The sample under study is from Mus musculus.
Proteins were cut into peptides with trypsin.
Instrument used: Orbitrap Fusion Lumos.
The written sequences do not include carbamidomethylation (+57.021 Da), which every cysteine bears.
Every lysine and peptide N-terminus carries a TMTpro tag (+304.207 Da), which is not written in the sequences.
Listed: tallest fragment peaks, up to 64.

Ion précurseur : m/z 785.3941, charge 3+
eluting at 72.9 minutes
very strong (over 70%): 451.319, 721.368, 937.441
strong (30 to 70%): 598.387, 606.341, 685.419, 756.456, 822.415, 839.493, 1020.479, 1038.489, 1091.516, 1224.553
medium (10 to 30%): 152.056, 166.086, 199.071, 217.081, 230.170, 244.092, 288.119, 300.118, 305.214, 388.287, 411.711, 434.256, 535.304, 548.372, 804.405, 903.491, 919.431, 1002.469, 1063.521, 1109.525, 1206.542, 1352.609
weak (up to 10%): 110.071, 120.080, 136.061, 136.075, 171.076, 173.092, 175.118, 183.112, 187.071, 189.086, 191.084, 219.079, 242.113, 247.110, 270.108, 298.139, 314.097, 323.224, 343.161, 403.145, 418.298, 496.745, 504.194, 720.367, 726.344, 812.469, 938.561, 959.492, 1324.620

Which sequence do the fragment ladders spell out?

The precursor at m/z 785.3941, charge 3+, has a neutral mass of 2353.160 Da.

Here is the y series, read from the C-terminus and starting from water plus a proton (19.018):
y1 451.319: +432.301 = K(+304.21)
y2 598.387: +147.068 = F
y3 685.419: +87.032 = S
y4 756.456: +71.037 = A
y5 903.491: +147.035 = M(+15.99)
Interval from the last y ion to the full peptide (MH+): 1450.68 = a gap, not read here

b-ion ladder, read starting at the N-terminus, from a single proton (1.007):
b1 434.256: +433.249 = E with the terminal +304.21
b2 535.304: +101.048 = T
b3 606.341: +71.037 = A
b4 721.368: +115.027 = D
b5 822.415: +101.047 = T
b6 937.441: +115.026 = D
b7 1038.489: +101.048 = T
b8 1109.525: +71.036 = A
b9 1224.553: +115.028 = D
b10 1352.609: +128.056 = Q

Given the precursor mass, the b ion at 1352.609 and the y ion at 903.491 break bonds that are 99.08 apart: V

Matched to ETADTDTADQVM(+15.99)ASFK, 2353.160 Da calc.

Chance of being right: 99%
Annotated peaks: [(120.080, "imm F"), (173.092, "internal-TA"), (187.071, "internal-AD"), (189.086, "internal-DT-CO"), (191.084, "internal-M(+15.99)A-CO"), (199.071, "internal-DT-H2O"), (217.081, "internal-DT"), (219.079, "internal-M(+15.99)A"), (244.092, "internal-DQ"), (247.110, "internal-VM(+15.99)"), (270.108, "internal-TAD-H2O"), (288.119, "internal-TAD"), (305.214, "intact tag"), (343.161, "internal-DQV"), (403.145, "internal-ADTD"), (434.256, "b1"), (451.319, "y1"), (535.304, "b2"), (598.387, "y2"), (606.341, "b3"), (685.419, "y3"), (721.368, "b4"), (756.456, "y4"), (804.405, "b5-H2O"), (822.415, "b5"), (839.493, "y5-CH4SO"), (903.491, "y5"), (919.431, "b6-H2O"), (937.441, "b6"), (938.561, "y6-CH4SO"), (1020.479, "b7-H2O"), (1038.489, "b7"), (1091.516, "b8-H2O"), (1109.525, "b8"), (1206.542, "b9-H2O"), (1224.553, "b9"), (1324.620, "a10"), (1352.609, "b10")]